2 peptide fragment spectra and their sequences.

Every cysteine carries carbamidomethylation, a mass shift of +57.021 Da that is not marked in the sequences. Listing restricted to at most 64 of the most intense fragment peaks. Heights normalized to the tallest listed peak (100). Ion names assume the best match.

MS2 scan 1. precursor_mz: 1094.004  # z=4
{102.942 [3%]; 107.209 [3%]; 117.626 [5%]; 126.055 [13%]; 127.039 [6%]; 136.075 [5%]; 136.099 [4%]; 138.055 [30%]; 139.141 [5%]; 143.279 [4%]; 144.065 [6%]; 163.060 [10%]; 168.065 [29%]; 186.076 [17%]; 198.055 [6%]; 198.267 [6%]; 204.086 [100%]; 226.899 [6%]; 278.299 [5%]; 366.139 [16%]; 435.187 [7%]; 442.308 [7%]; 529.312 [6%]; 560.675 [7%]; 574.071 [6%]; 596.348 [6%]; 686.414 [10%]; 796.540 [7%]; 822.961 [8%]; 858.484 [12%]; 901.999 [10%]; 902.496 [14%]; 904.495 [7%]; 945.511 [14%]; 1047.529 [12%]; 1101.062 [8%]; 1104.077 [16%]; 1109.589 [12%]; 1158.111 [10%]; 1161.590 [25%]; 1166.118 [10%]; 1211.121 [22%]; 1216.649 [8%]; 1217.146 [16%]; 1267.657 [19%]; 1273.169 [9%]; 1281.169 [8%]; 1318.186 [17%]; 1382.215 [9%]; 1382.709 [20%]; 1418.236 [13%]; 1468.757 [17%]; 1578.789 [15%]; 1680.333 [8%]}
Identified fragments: 596.348 -> y6+; 904.495 -> y10+; 686.414 -> y14++; 822.961 -> y17++ +SAD; 858.484 -> y18++ +A; 901.999 -> y19++ +S; 945.511 -> y20++ +S; 1109.589 -> y23++ +VDN; 1166.118 -> y24++ +I; 1216.649 -> y25++ +T; 1101.062 -> y23-NH3++; 138.055 -> oxonium HexNAc fragment; 144.065 -> oxonium HexNAc fragment; 168.065 -> oxonium HexNAc-2H2O; 186.076 -> oxonium HexNAc-H2O; 204.086 -> oxonium HexNAc; 366.139 -> oxonium HexHexNAc; 1578.789 -> Y0++; 1680.333 -> Y1++; 136.075 -> imm(Y); 902.496 -> y19++ iso1; 1217.146 -> y25++ iso1
Match: YTCTAQTIVDN[Glycan:HexNAc2Hex5]SSASADLVVRGPPGPPGGLR (very likely, 90%)
Neutral mass: 4371.987 Da

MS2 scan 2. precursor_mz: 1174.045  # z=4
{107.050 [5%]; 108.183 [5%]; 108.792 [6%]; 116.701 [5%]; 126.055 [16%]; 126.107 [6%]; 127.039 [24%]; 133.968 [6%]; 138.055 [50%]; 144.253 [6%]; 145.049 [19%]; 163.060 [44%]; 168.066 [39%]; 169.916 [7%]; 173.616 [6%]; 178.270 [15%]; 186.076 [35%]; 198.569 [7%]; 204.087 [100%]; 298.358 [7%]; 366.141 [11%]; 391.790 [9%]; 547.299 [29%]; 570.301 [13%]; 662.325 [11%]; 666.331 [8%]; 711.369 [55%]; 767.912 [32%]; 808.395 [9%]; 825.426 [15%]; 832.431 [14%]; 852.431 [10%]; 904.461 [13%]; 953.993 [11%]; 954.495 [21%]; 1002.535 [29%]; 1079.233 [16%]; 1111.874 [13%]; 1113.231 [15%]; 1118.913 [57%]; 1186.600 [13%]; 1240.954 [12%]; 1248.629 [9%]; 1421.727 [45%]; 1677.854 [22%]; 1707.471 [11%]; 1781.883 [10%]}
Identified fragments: 547.299 -> y4+; 662.325 -> y5+ +D; 832.431 -> y7+ +AV; 1002.535 -> y9+ +GL; 570.301 -> y10++ +H; 1421.727 -> y13+ +PNA; 711.369 -> y13++; 767.912 -> y14++ +L; 825.426 -> y15++ +D; 904.461 -> y17++ +SA; 953.993 -> y18++ +V; 852.431 -> y16-NH3++; 138.055 -> oxonium HexNAc fragment; 168.066 -> oxonium HexNAc-2H2O; 186.076 -> oxonium HexNAc-H2O; 204.087 -> oxonium HexNAc; 366.141 -> oxonium HexHexNAc; 1118.913 -> Y1+++; 1186.600 -> Y2+++; 1677.854 -> Y1++; 954.495 -> y18++ iso1
Match: RAFIN[Glycan:HexNAc2Hex7]GTGVETVVSADLPNAHGLAVDWVSR selected as M+1 (very likely, 90%)
Neutral mass: 4692.151 Da (M+1 peak)

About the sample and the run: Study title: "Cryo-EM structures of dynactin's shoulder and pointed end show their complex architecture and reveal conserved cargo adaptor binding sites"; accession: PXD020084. Species sampled: Homo sapiens. The sample was digested using trypsin. Run on Orbitrap Fusion Lumos.